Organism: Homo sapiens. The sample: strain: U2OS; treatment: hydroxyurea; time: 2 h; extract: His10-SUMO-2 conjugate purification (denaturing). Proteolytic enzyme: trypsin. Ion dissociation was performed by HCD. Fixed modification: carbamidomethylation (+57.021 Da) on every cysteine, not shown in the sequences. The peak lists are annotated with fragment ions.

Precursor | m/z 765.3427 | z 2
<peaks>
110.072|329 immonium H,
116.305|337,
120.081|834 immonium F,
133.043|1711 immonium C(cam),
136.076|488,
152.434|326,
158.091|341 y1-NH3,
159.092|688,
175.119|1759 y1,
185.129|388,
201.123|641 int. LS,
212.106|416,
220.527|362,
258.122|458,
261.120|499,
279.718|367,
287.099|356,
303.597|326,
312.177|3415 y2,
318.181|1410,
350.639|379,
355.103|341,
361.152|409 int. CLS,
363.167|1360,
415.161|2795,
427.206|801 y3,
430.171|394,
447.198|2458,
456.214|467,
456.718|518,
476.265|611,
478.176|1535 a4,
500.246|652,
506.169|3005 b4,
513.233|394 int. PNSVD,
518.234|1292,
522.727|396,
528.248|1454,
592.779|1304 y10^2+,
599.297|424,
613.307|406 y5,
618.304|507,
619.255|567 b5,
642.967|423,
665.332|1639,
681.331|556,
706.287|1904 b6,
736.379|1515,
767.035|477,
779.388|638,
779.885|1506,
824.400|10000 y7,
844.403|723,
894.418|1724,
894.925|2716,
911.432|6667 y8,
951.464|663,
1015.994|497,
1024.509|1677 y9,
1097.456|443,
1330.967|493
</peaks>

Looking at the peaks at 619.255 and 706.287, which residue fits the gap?
The observed gap, 87.032, agrees with the residue mass of serine (S), 87.032.

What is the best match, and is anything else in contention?
1. (-17.03)-QSFCLSPNSVDHR	99%

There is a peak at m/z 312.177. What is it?
Ion y2 is the peak at m/z 312.177: the last 2 residues (HR), charge 1+.

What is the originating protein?
Zinc finger protein 250 (ZNF250, P15622), residues 163 to 175.